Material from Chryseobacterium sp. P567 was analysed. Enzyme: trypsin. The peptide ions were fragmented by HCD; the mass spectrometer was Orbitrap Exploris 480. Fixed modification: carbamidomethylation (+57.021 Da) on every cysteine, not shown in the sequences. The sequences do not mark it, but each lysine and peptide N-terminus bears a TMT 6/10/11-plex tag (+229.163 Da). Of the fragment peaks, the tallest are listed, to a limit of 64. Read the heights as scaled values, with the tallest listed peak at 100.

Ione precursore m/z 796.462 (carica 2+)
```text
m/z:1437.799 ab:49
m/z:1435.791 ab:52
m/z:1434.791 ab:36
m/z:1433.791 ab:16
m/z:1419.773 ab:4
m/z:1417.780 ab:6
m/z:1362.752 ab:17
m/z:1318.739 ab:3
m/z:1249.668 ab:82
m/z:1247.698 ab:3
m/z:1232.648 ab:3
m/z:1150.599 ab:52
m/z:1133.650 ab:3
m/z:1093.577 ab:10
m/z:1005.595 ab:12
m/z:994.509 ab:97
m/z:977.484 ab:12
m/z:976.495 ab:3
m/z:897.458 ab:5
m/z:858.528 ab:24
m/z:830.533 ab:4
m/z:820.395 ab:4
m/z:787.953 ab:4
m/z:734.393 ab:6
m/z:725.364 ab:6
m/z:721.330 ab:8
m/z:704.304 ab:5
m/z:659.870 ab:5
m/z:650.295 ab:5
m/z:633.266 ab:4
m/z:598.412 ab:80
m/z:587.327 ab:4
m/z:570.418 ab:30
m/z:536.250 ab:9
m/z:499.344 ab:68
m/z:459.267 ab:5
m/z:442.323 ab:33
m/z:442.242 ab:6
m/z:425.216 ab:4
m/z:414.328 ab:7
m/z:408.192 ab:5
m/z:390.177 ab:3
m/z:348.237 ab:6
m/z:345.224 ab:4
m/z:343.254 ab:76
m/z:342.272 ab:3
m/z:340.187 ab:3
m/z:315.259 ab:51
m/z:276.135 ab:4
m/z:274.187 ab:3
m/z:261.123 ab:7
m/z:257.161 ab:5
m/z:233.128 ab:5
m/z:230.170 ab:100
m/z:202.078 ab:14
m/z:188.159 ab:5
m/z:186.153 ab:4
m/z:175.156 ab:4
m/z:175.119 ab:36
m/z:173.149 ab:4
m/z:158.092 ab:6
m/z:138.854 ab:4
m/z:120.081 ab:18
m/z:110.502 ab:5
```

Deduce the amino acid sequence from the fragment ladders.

Taking the precursor at m/z 796.462 with its charge of 2+, we get a neutral mass of 1590.909 Da.

y ions, from the C-terminus, starting at water plus a proton (19.018):
y1 175.119: +156.101 = R
y2 274.187: +99.068 = V
y3 345.224: +71.037 = A
y4 459.267: +114.043 = N
y5 587.327: +128.060 = Q
y6 734.393: +147.066 = F
y7 897.458: +163.065 = Y
y8 994.509: +97.051 = P
y9 1093.577: +99.068 = V
y10 1150.599: +57.022 = G
y11 1249.668: +99.069 = V
Last y -> MH+ (whole peptide): 342.25 = L/I with the terminal +229.16

With a proton (1.007) as the starting point, the b ladder from the N-terminus reads:
b1 343.254: +342.247 = L/I with the terminal +229.16
b2 442.323: +99.069 = V
b3 499.344: +57.021 = G
b4 598.412: +99.068 = V
b6 858.528: +260.116 = a gap, perhaps L/I + M(+15.99), or P + Y
b7 1005.595: +147.067 = F
b8 1133.650: +128.055 = Q
b9 1247.698: +114.048 = N
b10 1318.739: +71.041 = A
From the last b ion up to MH+ less water: 255.17 = a gap, perhaps R + V

Peptide: IVGVPYFQNAVR | calculated mass: 1590.909 Da. Caveat: nothing in these steps tells L from I.

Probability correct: 99%
Peak annotations:
m/z 120.081: F immonium
m/z 158.092: y1-NH3+
m/z 175.119: y1+
m/z 230.170: tag ion
m/z 233.128: int PY-CO
m/z 257.161: y2-NH3+
m/z 261.123: int PY
m/z 274.187: y2+
m/z 276.135: int FQ
m/z 315.259: a1+
m/z 343.254: b1+
m/z 345.224: y3+
m/z 390.177: int FQN
m/z 408.192: int PYF
m/z 414.328: a2+
m/z 442.242: y4-NH3+
m/z 442.323: b2+
m/z 459.267: y4+
m/z 499.344: b3+
m/z 536.250: int PYFQ
m/z 570.418: a4+
m/z 587.327: y5+
m/z 598.412: b4+
m/z 650.295: int PYFQN
m/z 721.330: int PYFQNA
m/z 734.393: y6+
m/z 787.953: p-NH3++
m/z 830.533: a6+
m/z 858.528: b6+
m/z 897.458: y7+
m/z 977.484: y8-NH3+
m/z 994.509: y8+
m/z 1005.595: b7+
m/z 1093.577: y9+
m/z 1133.650: b8+
m/z 1150.599: y10+
m/z 1232.648: y11-NH3+
m/z 1247.698: b9+
m/z 1249.668: y11+
m/z 1318.739: b10+